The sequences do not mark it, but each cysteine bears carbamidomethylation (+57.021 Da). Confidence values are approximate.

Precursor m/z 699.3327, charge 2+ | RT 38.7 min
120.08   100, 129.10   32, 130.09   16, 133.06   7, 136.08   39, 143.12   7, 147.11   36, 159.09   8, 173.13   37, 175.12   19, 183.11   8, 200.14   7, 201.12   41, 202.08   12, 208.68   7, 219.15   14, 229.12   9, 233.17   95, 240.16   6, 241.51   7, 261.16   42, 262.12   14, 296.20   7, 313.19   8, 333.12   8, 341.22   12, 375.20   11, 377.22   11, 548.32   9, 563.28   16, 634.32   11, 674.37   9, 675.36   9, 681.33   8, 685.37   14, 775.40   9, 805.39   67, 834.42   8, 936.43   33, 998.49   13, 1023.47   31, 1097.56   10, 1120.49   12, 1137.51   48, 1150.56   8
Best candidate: LFNSMGNAGEMVK
Confidence: confident, 99%
Also possible: none found
Molecular formula: C59H96N16O19S2
Share of listed intensity explained: 63%
Cleavages seen: 8 of 12
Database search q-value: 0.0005
Neutral mass: 1396.651 Da
What each peak is: 120.08 = Imm-F, 129.10 = y1-H2O, 130.09 = y1-NH3, 147.11 = y1, 202.08 = int. NS, 233.17 = a2, 261.16 = b2, 262.12 = int. FN, 375.20 = b3, 377.22 = y3, 563.28 = y5, 634.32 = y6, 805.39 = y8, 936.43 = y9, 1023.47 = y10, 1120.49 = y11-NH3, 1137.51 = y11

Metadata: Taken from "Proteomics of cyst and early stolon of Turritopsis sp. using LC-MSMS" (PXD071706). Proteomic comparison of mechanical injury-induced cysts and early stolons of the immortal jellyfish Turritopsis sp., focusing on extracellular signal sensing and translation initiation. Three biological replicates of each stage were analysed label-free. Recorded for this sample: organism: Turritopsis sp; material: cyst; treatment: mechanical injury. Cleavage enzyme: trypsin. Setup: LTQ Orbitrap, HCD.